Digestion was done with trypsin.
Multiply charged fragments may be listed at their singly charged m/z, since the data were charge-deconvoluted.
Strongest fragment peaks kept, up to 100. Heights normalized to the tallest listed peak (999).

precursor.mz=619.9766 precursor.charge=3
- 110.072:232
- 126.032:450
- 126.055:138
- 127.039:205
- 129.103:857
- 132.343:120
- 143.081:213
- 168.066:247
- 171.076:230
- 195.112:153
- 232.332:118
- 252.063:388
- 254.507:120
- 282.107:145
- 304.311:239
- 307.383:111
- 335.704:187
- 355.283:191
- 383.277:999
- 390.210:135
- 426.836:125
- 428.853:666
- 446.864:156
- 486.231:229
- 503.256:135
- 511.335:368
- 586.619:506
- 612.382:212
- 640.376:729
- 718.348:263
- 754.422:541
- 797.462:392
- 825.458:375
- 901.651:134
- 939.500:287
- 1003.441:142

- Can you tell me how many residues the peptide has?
  16 amino acid residues.

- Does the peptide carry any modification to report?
  No, there is none to report.

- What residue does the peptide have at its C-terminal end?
  Residue: lysine (K).

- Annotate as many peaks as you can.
  195.11: y3++ | 503.26: y4 | 718.35: y6 | 383.28: b3 | 511.34: b4 | 640.38: b5 | 754.42: b6 | 825.46: b7 | 939.50: b8 | 129.10: y1-H2O | 486.23: y4-NH3 | 355.28: a3 | 612.38: a5 | 797.46: a7

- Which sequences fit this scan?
  1. RLLQENANSNSQNNQK | 99%

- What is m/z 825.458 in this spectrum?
  m/z 825.458 represents b7, namely the first 7 residues (RLLQENA), charge 1+.

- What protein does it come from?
  SOCS box domain-containing protein (A0A913XLH2), residues 247 to 262.

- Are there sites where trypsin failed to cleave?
  The peptide has 1, after R1.

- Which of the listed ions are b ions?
  b3, b4, b5, b6, b7 and b8.